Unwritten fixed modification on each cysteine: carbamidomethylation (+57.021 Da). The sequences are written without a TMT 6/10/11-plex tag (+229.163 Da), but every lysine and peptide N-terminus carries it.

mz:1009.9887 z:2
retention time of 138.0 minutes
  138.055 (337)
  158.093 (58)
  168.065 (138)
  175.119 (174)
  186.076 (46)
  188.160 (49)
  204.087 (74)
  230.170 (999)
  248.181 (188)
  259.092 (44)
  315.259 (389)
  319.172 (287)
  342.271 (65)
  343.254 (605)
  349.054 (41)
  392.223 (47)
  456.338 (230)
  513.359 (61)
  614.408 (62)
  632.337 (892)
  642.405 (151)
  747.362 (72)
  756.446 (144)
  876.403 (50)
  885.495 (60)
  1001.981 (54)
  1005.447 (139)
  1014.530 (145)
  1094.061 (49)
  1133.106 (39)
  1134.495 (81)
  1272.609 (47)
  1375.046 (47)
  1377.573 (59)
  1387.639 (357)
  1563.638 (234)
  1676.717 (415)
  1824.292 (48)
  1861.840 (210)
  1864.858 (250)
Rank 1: ILGENEEEEDLAESGR - 99%
Modified residues: only the fixed ones
Molecular formula: C80[13C]4H136N21[15N]O35
Theoretical neutral mass: 2017.9643 Da
Bond coverage: 12 of 15
Neutral mass: 2017.963 Da
Stretches of unproven order: L11-E13, S14-G15
Ions assigned:
158.093,y1-NH3
175.119,y1
230.170,tag ion
259.092,internal-EE
315.259,a1
319.172,y3
343.254,b1
456.338,b2
513.359,b3
614.408,a4
632.337,y6
642.405,b4
747.362,y7
756.446,b5
876.403,y8
885.495,b6
1005.447,y9
1014.530,b7
1134.495,y10
1272.609,b9
1377.573,y12
1387.639,b10
1563.638,y14
1676.717,y15

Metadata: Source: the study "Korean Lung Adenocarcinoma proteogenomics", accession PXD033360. The sample derives from Homo sapiens. Conditions of this sample: material: lung tissue; clinical group: never-smoker lung adenocarcinoma without EGFR or ALK alteration; extract: tryptic peptides, high-pH reversed-phase fraction, global proteome; fraction: 1. Protease used: trypsin. Note that the data were acquired on Q Exactive with HCD fragmentation.